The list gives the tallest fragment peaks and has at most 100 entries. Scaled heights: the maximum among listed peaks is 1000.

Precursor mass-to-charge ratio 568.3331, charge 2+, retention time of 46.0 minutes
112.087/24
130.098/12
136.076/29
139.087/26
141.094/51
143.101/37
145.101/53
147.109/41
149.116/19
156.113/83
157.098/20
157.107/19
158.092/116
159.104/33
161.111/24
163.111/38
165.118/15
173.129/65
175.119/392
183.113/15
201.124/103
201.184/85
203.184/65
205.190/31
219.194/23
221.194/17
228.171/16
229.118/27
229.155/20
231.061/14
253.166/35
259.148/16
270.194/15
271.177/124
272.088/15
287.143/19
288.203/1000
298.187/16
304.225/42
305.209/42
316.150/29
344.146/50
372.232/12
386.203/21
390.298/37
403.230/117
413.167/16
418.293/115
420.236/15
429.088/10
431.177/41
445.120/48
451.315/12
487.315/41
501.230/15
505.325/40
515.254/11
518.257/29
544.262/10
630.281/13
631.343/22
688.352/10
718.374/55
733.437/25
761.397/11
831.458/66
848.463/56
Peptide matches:
* (itraq8)-ISLDDLR: 55%
* (itraq8)-ISIDDIR: 15%
* (itraq8)-LSLDDIR: 15%
* (itraq8)-ISLDDIR: 15%
Leucine and isoleucine cannot be told apart here.
Marked peaks (top candidate): 112.087: imm. R-NH3; 157.107: y1-H2O+; 158.092: y1-NH3+; 173.129: int SL-CO; 175.119: y1+; 183.113: int SL-H2O; 201.124: int SL; 229.118: int LD; 231.061: int DD; 270.194: y2-H2O+; 271.177: y2-NH3+; 288.203: y2+; 305.209: cleaved tag; 316.150: int SLD; 344.146: int LDD; 386.203: y3-NH3+; 390.298: a1+; 403.230: y3+; 418.293: b1+; 431.177: int SLDD; 487.315: b2-H2O+; 501.230: y4-NH3+; 505.325: b2+; 518.257: y4+; 631.343: y5+; 718.374: y6+; 733.437: b4+; 848.463: b5+

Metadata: Sample origin: Rattus rattus. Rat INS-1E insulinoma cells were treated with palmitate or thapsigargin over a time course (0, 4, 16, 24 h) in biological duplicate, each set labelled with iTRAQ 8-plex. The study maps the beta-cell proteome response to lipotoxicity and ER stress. The sample: material: INS-1E insulinoma cells; strain: INS-1E. Digestion protease: trypsin. Instrument: LTQ Orbitrap Velos; fragmentation: HCD.